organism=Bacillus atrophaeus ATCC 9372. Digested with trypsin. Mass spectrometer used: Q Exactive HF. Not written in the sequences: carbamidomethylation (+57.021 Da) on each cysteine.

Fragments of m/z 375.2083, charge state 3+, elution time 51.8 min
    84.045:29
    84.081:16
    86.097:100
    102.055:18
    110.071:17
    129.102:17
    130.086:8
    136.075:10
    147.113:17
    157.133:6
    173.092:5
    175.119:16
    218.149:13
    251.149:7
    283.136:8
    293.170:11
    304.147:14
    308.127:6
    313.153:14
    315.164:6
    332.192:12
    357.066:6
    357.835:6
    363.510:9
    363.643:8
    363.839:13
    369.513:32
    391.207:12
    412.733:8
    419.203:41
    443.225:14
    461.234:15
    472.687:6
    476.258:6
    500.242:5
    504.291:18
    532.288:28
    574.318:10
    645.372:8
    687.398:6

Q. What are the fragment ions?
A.
- y_1 +K, 147.113
- y_2 +A, 218.149
- y_3 +N, 332.192
- y_4 +E, 461.234
- y_5 +L, 574.318
- y_6 +I, 687.398
- y_7^2 +H, 412.733
- y_1-18, 129.102
- y_1-17, 130.086
- y_3-17, 315.164
- y_4-18, 443.225
- b_4-18, 419.203
- b_5-18, 532.288
- b_6-18, 645.372
- a_1, 102.055
- internal LH, 251.149
- Imm-E-18, 84.045
- Imm-K-17, 84.081
- Imm-L/I, 86.097
- Imm-H, 110.071

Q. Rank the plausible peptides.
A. EGLHILENAK (0.99)

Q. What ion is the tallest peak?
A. The peak at m/z 86.097 comes from Imm-L/I, that is, the immonium ion of leucine or isoleucine.